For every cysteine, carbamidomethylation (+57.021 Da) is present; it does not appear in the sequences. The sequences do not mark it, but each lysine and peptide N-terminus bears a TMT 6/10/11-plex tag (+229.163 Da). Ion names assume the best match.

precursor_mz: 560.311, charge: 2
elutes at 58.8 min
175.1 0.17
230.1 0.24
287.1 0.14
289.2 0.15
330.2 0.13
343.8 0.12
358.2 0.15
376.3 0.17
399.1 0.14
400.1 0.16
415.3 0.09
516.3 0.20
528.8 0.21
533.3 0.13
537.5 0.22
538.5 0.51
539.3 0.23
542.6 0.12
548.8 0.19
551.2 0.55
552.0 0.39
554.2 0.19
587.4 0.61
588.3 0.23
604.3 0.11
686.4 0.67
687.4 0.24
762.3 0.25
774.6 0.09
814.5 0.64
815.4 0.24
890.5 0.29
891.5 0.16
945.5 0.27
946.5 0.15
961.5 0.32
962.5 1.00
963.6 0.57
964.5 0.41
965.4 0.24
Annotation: 175.1 y1 | 287.1 b1 | 289.2 y2-NH3 | 330.2 a2 | 358.2 b2 | 415.3 b3 | 516.3 b4 | 533.3 y4 | 551.2 precursor-H2O^2 | 587.4 b5 | 588.3 b5 13C | 604.3 y5 | 686.4 b6 | 762.3 y7 | 814.5 b7 | 945.5 b8 | 946.5 b8 13C
Top candidate: GAGTAVQMR, secure, 99%
PTMs: only the fixed ones; Elemental formula: C43[13C]4H83N14[15N]O14S; Explained intensity: 42%; Bond coverage: 8 of 8; Organism: Homo sapiens

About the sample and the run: Sampled organism(s): Homo sapiens. The protease here was trypsin. MS2 spectra: CID, acquired on Orbitrap Fusion. Fragments were measured at unit resolution, so match them within 0.5 m/z.